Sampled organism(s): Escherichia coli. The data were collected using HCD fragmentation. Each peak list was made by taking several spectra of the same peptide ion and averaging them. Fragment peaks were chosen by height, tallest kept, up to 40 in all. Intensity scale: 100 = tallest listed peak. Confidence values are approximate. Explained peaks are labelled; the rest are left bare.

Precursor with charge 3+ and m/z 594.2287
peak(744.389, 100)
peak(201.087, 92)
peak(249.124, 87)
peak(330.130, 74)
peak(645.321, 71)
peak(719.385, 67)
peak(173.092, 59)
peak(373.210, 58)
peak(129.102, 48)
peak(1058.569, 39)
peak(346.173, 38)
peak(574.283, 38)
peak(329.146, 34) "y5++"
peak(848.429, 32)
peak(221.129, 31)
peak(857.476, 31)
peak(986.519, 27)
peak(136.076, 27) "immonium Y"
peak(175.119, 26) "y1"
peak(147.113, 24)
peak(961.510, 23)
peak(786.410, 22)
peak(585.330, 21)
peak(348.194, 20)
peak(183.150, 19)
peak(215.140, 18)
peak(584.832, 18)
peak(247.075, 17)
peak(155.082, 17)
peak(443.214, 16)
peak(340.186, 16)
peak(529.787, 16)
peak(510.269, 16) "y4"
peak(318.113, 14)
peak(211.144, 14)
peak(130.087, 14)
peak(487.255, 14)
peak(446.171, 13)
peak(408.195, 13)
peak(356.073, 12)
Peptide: GN(deam)GENSYGGN(deam)GDM(ox)TYAR
Probability correct: 45%
Other contenders: GN(deam)GEN(deam)SYGGNGDM(ox)TYAR, probability 10%; GNGEN(deam)SYGGN(deam)GDM(ox)TYAR, probability 5%